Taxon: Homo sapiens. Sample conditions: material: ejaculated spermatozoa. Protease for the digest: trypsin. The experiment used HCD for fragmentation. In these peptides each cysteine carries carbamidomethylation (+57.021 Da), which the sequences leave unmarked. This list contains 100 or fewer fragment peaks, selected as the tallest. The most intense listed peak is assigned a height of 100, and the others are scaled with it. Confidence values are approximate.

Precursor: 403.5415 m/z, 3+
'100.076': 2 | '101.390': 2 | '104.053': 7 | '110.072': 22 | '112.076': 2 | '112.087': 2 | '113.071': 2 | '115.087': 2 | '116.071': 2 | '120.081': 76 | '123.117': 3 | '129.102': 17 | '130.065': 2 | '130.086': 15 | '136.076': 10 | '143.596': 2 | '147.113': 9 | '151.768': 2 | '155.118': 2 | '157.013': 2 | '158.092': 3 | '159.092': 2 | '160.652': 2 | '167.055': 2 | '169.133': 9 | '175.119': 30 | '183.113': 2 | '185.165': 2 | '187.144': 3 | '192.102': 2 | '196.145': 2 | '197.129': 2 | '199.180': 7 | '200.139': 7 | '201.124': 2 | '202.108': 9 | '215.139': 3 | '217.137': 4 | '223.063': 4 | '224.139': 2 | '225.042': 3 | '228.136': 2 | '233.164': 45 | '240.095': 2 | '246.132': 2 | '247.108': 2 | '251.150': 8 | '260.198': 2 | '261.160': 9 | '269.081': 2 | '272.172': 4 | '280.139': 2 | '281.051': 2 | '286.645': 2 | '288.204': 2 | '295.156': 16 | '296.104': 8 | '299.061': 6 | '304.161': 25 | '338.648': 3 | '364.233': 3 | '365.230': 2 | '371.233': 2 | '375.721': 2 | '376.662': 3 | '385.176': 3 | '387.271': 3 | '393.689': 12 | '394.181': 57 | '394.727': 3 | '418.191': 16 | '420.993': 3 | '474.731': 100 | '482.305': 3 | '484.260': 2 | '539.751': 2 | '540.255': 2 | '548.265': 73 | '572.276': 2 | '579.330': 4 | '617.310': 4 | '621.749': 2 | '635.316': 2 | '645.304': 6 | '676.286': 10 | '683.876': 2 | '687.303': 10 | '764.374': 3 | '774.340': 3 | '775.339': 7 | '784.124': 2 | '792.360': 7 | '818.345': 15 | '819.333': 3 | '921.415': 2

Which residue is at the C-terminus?
It is arginine (R).

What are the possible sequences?
LFLMDREER 99%

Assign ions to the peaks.
104.053 [imm(M)], 112.087 [imm(R-NH3)], 120.081 [imm(F)], 158.092 [y1-NH3], 175.119 [y1], 233.164 [a2], 261.160 [b2], 286.645 [y4-NH3++], 295.156 [y4++], 304.161 [y2], 418.191 [y6++], 474.731 [y7++], 539.751 [y8-NH3++], 540.255 [y8-NH3++ M+1], 548.265 [y8++], 572.276 [y4-NH3], 687.303 [y5-NH3], 818.345 [y6-NH3]

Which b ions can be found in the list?
b2.

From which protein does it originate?
Fibrous sheath-interacting protein 2 (FSIP2, Q5CZC0), residues 227 to 235.

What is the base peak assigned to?
The identity of the m/z 474.731 peak is y7++: the last 7 residues (LMDREER), charge 2+.